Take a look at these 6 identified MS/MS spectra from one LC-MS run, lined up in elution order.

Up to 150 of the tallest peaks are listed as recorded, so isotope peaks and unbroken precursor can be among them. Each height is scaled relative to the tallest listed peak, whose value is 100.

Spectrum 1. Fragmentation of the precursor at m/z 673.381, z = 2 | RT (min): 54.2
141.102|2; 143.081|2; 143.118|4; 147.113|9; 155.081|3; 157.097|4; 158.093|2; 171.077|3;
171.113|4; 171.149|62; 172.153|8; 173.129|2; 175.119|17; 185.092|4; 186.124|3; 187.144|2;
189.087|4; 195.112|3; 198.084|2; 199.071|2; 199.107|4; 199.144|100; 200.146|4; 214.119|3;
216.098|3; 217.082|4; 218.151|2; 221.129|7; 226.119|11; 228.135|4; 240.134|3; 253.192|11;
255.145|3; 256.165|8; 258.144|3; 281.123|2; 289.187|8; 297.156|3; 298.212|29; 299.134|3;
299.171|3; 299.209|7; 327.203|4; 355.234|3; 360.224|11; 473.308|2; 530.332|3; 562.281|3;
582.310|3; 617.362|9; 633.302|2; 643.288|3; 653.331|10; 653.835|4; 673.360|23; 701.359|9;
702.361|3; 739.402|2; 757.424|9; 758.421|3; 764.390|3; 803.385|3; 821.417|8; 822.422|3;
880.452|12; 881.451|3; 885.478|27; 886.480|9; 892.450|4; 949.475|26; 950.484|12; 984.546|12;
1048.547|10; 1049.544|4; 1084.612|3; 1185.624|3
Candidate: VVVVGAGM[Oxidation]SGLAAAK, 99%
Matched intensity: 68% | Cleavages seen: 13 of 14 | Residues the ladder does not order: none
Assigned peaks: 143.081 is internal AA, 143.118 is internal GL-CO, 147.113 is y1, 157.097 is internal VG, 171.113 is internal GL, 171.149 is a2, 172.153 is a2+i, 199.144 is b2, 200.146 is b2+i, 214.119 is internal AAA, 218.151 is y2, 228.135 is internal VGA, 240.134 is internal SGL-H2O, 256.165 is internal VVG, 258.144 is internal SGL, 289.187 is y3, 298.212 is b3, 327.203 is internal VVGA, 355.234 is internal VVVG, 360.224 is y4, 473.308 is y5, 530.332 is y6, 617.362 is y7, 757.424 is y9-CH4SO, 758.421 is y9-CH4SO+i, 764.390 is y8, 821.417 is y9, 822.422 is y9+i, 885.478 is y11-CH4SO, 886.480 is y11-CH4SO+i, 892.450 is y10, 949.475 is y11, 950.484 is y11+i, 984.546 is y12-CH4SO, 1048.547 is y12, 1049.544 is y12+i

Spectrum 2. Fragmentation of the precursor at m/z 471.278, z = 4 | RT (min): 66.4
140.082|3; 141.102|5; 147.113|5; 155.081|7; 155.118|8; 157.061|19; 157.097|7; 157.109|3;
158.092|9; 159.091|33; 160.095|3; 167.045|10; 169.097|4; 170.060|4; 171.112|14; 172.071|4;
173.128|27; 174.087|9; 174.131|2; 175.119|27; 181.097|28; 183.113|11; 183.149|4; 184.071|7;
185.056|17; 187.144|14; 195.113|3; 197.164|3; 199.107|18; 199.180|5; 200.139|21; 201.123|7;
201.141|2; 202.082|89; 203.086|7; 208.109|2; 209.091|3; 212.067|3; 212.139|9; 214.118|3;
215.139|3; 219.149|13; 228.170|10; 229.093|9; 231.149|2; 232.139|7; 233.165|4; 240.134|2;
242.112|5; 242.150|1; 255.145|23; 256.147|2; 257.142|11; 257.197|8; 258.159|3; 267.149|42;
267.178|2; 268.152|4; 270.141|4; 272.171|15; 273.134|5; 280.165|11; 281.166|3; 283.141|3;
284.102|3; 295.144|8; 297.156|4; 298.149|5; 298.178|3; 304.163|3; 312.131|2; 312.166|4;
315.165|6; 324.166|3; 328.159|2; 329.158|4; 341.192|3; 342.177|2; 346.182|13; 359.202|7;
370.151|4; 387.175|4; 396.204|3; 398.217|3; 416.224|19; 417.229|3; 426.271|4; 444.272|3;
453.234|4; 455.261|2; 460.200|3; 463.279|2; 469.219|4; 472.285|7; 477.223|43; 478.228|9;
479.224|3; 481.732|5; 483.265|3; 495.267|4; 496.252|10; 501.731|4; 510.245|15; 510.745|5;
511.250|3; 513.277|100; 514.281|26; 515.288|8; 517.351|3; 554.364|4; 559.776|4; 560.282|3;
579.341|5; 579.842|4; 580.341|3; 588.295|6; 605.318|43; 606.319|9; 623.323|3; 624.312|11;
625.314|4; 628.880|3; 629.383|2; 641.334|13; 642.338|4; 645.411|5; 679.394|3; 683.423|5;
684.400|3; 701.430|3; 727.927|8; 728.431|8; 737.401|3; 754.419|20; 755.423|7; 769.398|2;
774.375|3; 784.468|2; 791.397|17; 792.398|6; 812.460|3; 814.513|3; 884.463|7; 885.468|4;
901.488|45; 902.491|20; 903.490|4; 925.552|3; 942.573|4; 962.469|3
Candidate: ISNLPTVKKFLQPGSPR, 99%
Matched intensity: 41% | Cleavages seen: 14 of 16 | Residues the ladder does not order: I1-S2
Assigned peaks: 157.109 is y1-H2O, 158.092 is y1-NH3, 173.128 is a2, 174.131 is a2+i, 175.119 is y1, 183.113 is b2-H2O, 201.123 is b2, 242.112 is internal PGS, 255.145 is y2-NH3, 256.147 is y2-NH3+i, 257.142 is y5(2+), 272.171 is y2, 280.165 is internal PTV-H2O, 281.166 is internal PTV-H2O+i, 283.141 is internal QPG, 297.156 is b3-H2O, 298.178 is internal PTV, 312.166 is y6-H2O(2+), 315.165 is b3, 341.192 is y3-H2O, 342.177 is y3-NH3, 359.202 is y3, 398.217 is y4-H2O, 416.224 is y4, 417.229 is y4+i, 426.271 is internal PTVK, 495.267 is y5-H2O, 496.252 is y5-NH3, 513.277 is y5, 514.281 is y5+i, 515.288 is y5+2i, 517.351 is internal KKFL, 554.364 is internal PTVKK, 579.341 is y10(2+), 579.842 is y10(2+)+i, 580.341 is y10(2+)+2i, 623.323 is y6-H2O, 624.312 is y6-NH3, 625.314 is y6-NH3+i, 628.880 is y11(2+), 629.383 is y11(2+)+i, 641.334 is y6, 642.338 is y6+i, 679.394 is y12(2+), 701.430 is internal PTVKKF, 727.927 is y13(2+), 728.431 is y13(2+)+i, 754.419 is y7, 755.423 is y7+i, 784.468 is y14(2+), 884.463 is y8-NH3, 885.468 is y8-NH3+i, 901.488 is y8, 902.491 is y8+i, 903.490 is y8+2i

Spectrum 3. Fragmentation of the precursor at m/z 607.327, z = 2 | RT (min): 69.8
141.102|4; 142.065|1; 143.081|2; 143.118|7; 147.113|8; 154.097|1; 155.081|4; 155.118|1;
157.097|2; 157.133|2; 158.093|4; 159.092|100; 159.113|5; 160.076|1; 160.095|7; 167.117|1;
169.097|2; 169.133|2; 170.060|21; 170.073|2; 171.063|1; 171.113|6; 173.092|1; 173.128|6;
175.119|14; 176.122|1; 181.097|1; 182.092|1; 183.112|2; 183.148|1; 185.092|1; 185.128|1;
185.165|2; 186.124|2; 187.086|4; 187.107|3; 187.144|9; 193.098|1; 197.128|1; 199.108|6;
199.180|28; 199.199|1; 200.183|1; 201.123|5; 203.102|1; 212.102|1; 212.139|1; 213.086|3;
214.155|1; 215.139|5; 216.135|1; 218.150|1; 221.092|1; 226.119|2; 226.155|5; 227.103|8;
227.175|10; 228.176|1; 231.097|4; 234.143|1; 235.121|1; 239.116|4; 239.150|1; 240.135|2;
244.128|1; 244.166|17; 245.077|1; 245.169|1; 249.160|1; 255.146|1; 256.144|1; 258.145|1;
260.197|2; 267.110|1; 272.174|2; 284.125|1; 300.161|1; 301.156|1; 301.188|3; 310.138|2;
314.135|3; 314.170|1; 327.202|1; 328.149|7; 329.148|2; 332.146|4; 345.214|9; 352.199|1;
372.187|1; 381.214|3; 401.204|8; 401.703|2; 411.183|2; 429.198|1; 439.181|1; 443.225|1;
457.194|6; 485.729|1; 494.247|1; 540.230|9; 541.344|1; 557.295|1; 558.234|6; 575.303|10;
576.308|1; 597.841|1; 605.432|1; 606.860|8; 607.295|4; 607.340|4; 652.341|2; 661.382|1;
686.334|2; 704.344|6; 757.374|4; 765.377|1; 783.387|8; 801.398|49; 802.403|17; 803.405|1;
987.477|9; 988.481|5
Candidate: LLWPETETPK, 99%
Matched intensity: 63% | Cleavages seen: 7 of 9 | Residues the ladder does not order: T6-E7
Assigned peaks: 147.113 is y1, 159.092 is imm W, 160.095 is imm W+i, 171.113 is internal TP-CO, 181.097 is internal TP-H2O, 199.108 is internal TP, 199.180 is a2, 200.183 is a2+i, 203.102 is internal ET-CO, 213.086 is internal ET-H2O, 226.155 is y2-H2O, 227.103 is internal PE, 227.175 is b2, 228.176 is b2+i, 231.097 is internal ET, 244.166 is y2, 245.169 is y2+i, 310.138 is internal PET-H2O, 314.135 is internal TET-H2O, 327.202 is y3-H2O, 328.149 is internal PET, 332.146 is internal TET, 345.214 is y3, 401.204 is y7(2+), 401.703 is y7(2+)+i, 429.198 is internal TETP, 457.194 is internal PETE, 485.729 is y8-NH3(2+), 494.247 is y8(2+), 557.295 is y5-H2O, 575.303 is y5, 576.308 is y5+i, 686.334 is y6-H2O, 704.344 is y6, 783.387 is y7-H2O, 801.398 is y7, 802.403 is y7+i, 803.405 is y7+2i, 987.477 is y8, 988.481 is y8+i

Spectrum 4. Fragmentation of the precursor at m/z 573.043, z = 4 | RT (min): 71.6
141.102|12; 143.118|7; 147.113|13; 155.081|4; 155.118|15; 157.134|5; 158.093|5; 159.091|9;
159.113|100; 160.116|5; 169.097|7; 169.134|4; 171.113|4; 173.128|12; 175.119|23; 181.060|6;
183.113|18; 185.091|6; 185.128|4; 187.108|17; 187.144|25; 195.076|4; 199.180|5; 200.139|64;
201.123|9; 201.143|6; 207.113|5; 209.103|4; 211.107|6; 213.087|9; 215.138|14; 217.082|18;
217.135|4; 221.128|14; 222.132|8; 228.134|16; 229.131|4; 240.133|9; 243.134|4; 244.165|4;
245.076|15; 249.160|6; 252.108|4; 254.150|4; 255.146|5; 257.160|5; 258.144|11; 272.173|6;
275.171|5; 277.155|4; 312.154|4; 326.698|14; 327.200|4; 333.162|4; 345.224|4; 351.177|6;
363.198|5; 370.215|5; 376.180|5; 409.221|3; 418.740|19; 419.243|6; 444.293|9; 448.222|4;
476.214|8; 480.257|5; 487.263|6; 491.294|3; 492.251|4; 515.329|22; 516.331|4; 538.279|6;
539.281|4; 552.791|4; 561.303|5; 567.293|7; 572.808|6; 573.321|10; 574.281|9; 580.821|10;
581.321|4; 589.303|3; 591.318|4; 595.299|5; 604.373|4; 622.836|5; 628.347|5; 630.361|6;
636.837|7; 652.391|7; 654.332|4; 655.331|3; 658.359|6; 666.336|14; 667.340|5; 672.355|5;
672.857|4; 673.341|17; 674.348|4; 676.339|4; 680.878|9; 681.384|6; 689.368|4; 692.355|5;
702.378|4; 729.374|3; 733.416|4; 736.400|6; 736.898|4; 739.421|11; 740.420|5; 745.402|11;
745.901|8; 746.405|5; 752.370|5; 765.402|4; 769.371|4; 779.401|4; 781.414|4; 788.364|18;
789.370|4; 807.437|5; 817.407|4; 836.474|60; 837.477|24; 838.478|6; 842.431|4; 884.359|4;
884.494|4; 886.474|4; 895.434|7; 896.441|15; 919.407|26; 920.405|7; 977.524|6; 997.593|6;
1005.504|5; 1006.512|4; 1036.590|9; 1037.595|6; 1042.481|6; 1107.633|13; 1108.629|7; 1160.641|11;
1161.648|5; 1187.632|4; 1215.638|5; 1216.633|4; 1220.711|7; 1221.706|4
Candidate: HNVPFAVATSSGSGPFELKTSR, 90%
Matched intensity: 8% | Cleavages seen: 13 of 21 | Residues the ladder does not order: H1-N2, A8-G12, S13-G14, P15-F16, T20-S21
Assigned peaks: 158.093 is y1-NH3, 175.119 is y1, 252.108 is b2, 333.162 is b3-H2O, 351.177 is b3, 363.198 is y3, 448.222 is b4, 491.294 is y4, 552.791 is y10-NH3(2+), 561.303 is y10(2+), 595.299 is b5, 604.373 is y5, 666.336 is b6, 667.340 is b6+i, 733.416 is y6, 765.402 is b7, 977.524 is y8, 1005.504 is b20-H2O(2+)
Likely co-fragmented peptide: NLMDWTNPR (2+, m/z 573.77): 228.134 is b2, 272.173 is y2, 487.263 is y4, 673.341 is y5, 788.364 is y6, 919.407 is y7

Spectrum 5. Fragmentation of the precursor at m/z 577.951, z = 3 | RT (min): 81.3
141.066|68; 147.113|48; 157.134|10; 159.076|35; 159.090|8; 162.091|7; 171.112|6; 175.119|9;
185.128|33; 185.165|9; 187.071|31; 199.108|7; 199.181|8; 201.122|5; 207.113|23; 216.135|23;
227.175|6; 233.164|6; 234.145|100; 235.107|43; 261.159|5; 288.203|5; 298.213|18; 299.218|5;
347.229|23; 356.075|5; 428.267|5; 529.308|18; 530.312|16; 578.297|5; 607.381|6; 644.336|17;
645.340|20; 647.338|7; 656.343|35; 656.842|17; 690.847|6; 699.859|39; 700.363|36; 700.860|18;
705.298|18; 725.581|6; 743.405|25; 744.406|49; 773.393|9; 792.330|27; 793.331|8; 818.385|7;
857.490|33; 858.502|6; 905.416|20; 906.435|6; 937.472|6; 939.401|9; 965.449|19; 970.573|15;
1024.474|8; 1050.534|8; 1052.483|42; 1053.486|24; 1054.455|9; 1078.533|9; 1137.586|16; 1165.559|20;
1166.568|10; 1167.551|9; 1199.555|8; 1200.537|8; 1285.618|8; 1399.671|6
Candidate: ADFSGMSSRADLFLSK, 99%
Matched intensity: 36% | Cleavages seen: 8 of 15 | Residues the ladder does not order: A1-D2, G5-R9, A10-D11, L12-F13
Assigned peaks: 147.113 is y1, 159.076 is a2, 187.071 is b2, 216.135 is y2-H2O, 234.145 is y2, 347.229 is y3, 607.381 is y5, 647.338 is y12-H2O(2+), 656.343 is y12(2+), 656.842 is y12(2+)+i, 690.847 is y13-H2O(2+), 699.859 is y13(2+), 700.363 is y13(2+)+i, 700.860 is y13(2+)+2i, 773.393 is y14(2+), 939.401 is b9
Likely co-fragmented peptide: LALLVDTVGPR (2+, m/z 577.35): 175.119 is y1, 185.128 is b2, 298.213 is b3, 529.308 is y5, 644.336 is y6, 743.405 is y7

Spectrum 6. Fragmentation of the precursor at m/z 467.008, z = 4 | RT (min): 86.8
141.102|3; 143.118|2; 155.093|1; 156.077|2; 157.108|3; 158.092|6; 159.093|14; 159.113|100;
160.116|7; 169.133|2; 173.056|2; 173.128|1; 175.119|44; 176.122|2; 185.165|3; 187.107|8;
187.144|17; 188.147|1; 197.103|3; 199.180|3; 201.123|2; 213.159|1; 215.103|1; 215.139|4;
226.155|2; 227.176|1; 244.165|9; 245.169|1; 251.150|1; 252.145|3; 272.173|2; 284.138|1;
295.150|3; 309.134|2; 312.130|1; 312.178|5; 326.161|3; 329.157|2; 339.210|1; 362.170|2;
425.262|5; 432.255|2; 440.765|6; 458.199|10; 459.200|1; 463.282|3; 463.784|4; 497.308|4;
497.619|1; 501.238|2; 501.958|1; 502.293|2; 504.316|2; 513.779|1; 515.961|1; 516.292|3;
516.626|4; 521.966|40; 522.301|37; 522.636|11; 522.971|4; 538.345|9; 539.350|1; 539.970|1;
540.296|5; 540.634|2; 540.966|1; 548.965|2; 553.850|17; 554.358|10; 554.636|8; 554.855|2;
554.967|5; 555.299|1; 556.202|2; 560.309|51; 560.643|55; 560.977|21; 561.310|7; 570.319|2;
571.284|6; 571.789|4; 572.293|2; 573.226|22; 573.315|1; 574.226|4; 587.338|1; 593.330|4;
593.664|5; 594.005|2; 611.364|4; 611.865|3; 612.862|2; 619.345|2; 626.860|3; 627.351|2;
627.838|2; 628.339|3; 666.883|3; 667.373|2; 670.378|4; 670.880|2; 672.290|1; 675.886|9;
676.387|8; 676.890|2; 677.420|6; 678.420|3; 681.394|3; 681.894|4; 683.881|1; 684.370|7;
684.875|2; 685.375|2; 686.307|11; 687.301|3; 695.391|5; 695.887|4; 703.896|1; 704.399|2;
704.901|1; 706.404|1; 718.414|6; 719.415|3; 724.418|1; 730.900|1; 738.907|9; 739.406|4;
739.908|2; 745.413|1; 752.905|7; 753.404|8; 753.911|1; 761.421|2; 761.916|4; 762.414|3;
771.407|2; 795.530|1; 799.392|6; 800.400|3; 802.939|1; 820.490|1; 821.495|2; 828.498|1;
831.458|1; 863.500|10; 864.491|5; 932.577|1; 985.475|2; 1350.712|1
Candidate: SVDGREDLIWRLLHR, 99%
Matched intensity: 62% | Cleavages seen: 12 of 14 | Residues the ladder does not order: G4-R5, W10-R11
Assigned peaks: 157.108 is y1-H2O, 158.092 is y1-NH3, 159.093 is imm W, 159.113 is a2, 160.116 is a2+i, 173.056 is internal DG, 175.119 is y1, 176.122 is y1+i, 187.107 is b2, 199.180 is internal LI-CO, 215.103 is internal VD, 227.176 is internal LI, 251.150 is internal LH, 295.150 is y2-NH3, 312.178 is y2, 329.157 is internal DGR, 339.210 is y5-NH3(2+), 425.262 is y3, 432.255 is y6-NH3(2+), 440.765 is y6(2+), 458.199 is internal DGRE, 459.200 is internal DGRE+i, 497.308 is y7(2+), 521.966 is y12(3+), 522.301 is y12(3+)+i, 522.636 is y12(3+)+2i, 522.971 is y12(3+)+3i, 538.345 is y4, 539.350 is y4+i, 553.850 is y8(2+), 560.309 is y13(3+), 560.643 is y13(3+)+i, 560.977 is y13(3+)+2i, 561.310 is y13(3+)+3i, 593.330 is y14(3+), 593.664 is y14(3+)+i, 611.364 is y9(2+), 611.865 is y9(2+)+i, 666.883 is y10-H2O(2+), 667.373 is y10-NH3(2+), 675.886 is y10(2+), 676.387 is y10(2+)+i, 676.890 is y10(2+)+2i, 677.420 is y5-NH3, 678.420 is y5-NH3+i, 863.500 is y6-NH3

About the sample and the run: Sample: Equus caballus. Plasma lysed in Na2CO3 with inhibitors, sonicated, urea/thiourea denatured, reduced (DTT), alkylated (iodoacetamide), Lys-C/trypsin digested, lipids precipitated with formic acid, desalted; processed in batches of 12; LC-MS/MS on Orbitrap (Exactive Plus / Exploris 480). Proteins were subjected to digestion with trypsin. Frag. method: HCD.